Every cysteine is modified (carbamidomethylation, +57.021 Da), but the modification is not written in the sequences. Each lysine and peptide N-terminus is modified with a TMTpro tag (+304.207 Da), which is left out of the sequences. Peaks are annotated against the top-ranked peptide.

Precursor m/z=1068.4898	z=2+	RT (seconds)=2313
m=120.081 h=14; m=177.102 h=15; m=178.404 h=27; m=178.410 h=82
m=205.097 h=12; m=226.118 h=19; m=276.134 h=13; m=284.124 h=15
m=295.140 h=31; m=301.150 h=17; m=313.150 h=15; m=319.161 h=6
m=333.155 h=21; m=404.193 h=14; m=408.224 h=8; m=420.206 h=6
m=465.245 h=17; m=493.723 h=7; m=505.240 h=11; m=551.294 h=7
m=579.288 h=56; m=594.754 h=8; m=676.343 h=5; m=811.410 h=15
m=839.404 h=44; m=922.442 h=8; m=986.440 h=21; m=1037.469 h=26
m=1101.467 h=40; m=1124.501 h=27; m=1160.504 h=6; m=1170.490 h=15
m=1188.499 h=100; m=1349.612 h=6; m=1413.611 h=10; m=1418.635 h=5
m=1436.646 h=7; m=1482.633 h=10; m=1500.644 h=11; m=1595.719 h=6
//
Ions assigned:
- F immonium, 120.08
- internal GF-CO, 177.10
- internal GF, 205.10
- internal PQ, 226.12
- internal FQ, 276.13
- internal SPQ-H2O, 295.14
- y3-H2O, 301.15
- internal SPQ, 313.15
- y3, 319.16
- internal GFQ, 333.16
- internal GFQA, 404.19
- b1, 465.25
- y5-H2O, 505.24
- a2, 551.29
- b2, 579.29
- b3, 676.34
- a4, 811.41
- b4, 839.40
- b5-CH4SO, 922.44
- b5, 986.44
- b6-CH4SO, 1037.47
- b6, 1101.47
- b7-CH4SO, 1124.50
- a7, 1160.50
- b7-H2O, 1170.49
- b7, 1188.50
- b9-CH4SO, 1349.61
- b9, 1413.61
- b10-CH4SO, 1436.65
- b10-H2O, 1482.63
- b10, 1500.64
- b11-H2O, 1595.72
Peptide call: CNPYM[Oxidation]DSPQSIGFQAT
Estimated confidence: 0.99
Modified residues: oxidation on M5
Molecular formula: C85[13C]7H139N21[15N]2O31S2
Calculated monoisotopic mass: 2134.9624 Da
Precursor error: +1.2 ppm
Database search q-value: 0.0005
Source protein: Protein-L-isoaspartate(D-aspartate) O-methyltransferase (PCMT1, P22061)
Position in protein: 43-58
Peptide ends: one end was not made by the enzyme
Residues whose order the peaks leave open: P8-Q9, I11-F13, Q14-T16

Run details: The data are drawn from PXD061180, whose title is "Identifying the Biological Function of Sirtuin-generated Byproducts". Species of origin: Homo sapiens. The sample: strain: HCT116; material: cell lysate; extract: soluble fraction after 48-58 °C heat gradient; multiplexed treatments: water control, O-acetyl-ADP-ribose, ADP-ribose, nicotinamide, NAD, AMP (1 mM each). Cleavage enzyme: trypsin. Instrument: Orbitrap Fusion Lumos, HCD.